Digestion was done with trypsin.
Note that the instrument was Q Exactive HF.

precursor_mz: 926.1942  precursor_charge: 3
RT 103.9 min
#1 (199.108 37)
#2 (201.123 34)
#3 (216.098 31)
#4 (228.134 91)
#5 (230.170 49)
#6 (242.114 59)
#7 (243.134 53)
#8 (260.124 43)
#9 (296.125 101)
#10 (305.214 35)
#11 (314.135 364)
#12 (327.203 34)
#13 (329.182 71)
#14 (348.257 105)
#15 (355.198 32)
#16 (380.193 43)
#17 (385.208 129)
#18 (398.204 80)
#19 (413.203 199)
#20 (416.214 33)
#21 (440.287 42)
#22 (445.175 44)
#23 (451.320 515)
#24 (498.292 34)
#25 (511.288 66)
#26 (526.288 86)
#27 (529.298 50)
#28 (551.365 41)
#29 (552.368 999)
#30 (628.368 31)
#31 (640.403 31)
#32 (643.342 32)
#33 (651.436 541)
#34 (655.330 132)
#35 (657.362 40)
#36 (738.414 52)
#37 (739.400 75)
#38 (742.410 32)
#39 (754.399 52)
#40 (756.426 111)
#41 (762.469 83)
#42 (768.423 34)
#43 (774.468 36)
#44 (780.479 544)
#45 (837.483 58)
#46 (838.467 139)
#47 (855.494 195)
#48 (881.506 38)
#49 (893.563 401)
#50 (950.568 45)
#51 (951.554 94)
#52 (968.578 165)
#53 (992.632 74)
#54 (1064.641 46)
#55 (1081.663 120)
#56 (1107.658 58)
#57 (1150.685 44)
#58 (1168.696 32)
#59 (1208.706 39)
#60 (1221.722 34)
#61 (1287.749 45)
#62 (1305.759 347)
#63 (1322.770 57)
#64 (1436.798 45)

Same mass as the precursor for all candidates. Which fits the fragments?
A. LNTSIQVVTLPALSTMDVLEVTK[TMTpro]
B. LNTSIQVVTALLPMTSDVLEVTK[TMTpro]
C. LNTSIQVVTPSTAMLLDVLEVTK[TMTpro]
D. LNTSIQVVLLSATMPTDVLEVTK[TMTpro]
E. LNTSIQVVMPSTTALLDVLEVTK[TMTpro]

D - LNTSIQVVLLSATMPTDVLEVTK[TMTpro].

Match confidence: near certain
Matched peaks: 451.320 y(1), 552.368 y(2), 651.436 y(3), 780.479 y(4), 893.563 y(5), 992.632 y(6), 1107.658 y(7), 1208.706 y(8), 1305.759 y(9), 1436.798 y(10), 228.134 b(2), 329.182 b(3), 416.214 b(4), 529.298 b(5), 657.362 b(6), 756.426 b(7), 855.494 b(8), 968.578 b(9), 1081.663 b(10), 1168.696 b(11), 762.469 y(4)-H2O, 1287.749 y(9)-H2O, 398.204 b(4)-H2O, 511.288 b(5)-H2O, 738.414 b(7)-H2O, 739.400 b(7)-NH3, 837.483 b(8)-H2O, 838.467 b(8)-NH3, 950.568 b(9)-H2O, 951.554 b(9)-NH3, 1064.641 b(10)-NH3, 1150.685 b(11)-H2O, 1221.722 b(12)-H2O, 1322.770 b(13)-H2O, 199.108 internal PT, 201.123 internal SI, 216.098 internal NT, 242.114 internal SAT-H2O, 243.134 internal LE, 260.124 internal SAT, 296.125 internal PTD-H2O, 314.135 internal PTD, 327.203 internal QVV, 413.203 internal PTDV, 440.287 internal IQVV, 445.175 internal MPTD, 526.288 internal PTDVL, 655.330 internal PTDVLE, 305.214 whole tag